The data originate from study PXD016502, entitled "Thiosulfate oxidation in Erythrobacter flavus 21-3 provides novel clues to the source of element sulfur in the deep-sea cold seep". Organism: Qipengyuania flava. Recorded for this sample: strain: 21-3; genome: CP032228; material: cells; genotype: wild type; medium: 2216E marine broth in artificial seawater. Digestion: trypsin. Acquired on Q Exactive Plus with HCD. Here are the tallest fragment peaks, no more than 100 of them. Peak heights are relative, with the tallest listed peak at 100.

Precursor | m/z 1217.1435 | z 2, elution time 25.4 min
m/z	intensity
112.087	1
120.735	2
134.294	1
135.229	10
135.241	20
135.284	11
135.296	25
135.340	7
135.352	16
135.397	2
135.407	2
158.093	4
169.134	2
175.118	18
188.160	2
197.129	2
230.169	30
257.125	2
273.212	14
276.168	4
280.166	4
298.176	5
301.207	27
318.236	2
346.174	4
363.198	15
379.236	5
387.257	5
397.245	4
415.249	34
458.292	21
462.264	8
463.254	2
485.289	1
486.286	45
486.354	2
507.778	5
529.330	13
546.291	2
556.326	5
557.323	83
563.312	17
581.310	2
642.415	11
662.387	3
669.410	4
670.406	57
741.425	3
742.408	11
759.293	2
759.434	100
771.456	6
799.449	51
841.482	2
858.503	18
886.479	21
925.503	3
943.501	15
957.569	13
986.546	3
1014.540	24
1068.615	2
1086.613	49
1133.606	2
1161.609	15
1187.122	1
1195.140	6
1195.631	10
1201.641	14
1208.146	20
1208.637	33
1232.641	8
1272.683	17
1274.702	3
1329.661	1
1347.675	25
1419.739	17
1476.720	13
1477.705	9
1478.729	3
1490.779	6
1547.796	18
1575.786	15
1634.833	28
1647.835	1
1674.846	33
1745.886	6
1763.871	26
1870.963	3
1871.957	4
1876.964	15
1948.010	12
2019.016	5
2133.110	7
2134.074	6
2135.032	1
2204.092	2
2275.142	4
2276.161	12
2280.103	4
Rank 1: (tmt)-ANAAIESGAFADEVVPVTVSTR
How sure: 99%
Bonds covered: 21 of 21; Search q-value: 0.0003; Source protein: Acetyl-CoA C-acyltransferase (D0Y83_11465, A0A222EVD0); Taxon: Qipengyuania flava; Neutral mass: 2432.272 Da; Stretches of unproven order: none
Matched peaks: 112.087 = imm(R-NH3); 158.093 = y1-NH3; 169.134 = VP-CO internal; 175.118 = y1; 197.129 = VP internal; 230.169 = whole tag; 257.125 = NAA internal; 273.212 = a1; 276.168 = y2; 280.166 = PVT-H2O internal; 298.176 = PVT internal; 301.207 = b1; 346.174 = y3-NH3; 363.198 = y3; 387.257 = a2; 397.245 = VPVT internal; 415.249 = b2; 458.292 = a3; 462.264 = y4; 486.286 = b3; 529.330 = a4; 546.291 = y5-NH3; 557.323 = b4; 563.312 = y5; 642.415 = a5; 662.387 = y6; 670.406 = b5; 741.425 = y7-H2O; 742.408 = y7-NH3; 759.434 = y7; 771.456 = a6; 799.449 = b6; 841.482 = y8-NH3; 858.503 = y8; 886.479 = b7; 943.501 = b8; 957.569 = y9; 986.546 = a9; 1014.540 = b9; 1086.613 = y10; 1133.606 = a10; 1161.609 = b10; 1201.641 = y11; 1208.146 = precursor-H2O++; 1208.637 = precursor-NH3++; 1232.641 = b11; 1272.683 = y12; 1329.661 = b12-H2O; 1347.675 = b12; 1419.739 = y13; 1476.720 = b13; 1490.779 = y14; 1547.796 = y15; 1575.786 = b14; 1634.833 = y16; 1674.846 = b15; 1763.871 = y17; 1870.963 = b17; 1871.957 = b17 iso1; 1876.964 = y18; 1948.010 = y19; 2019.016 = y20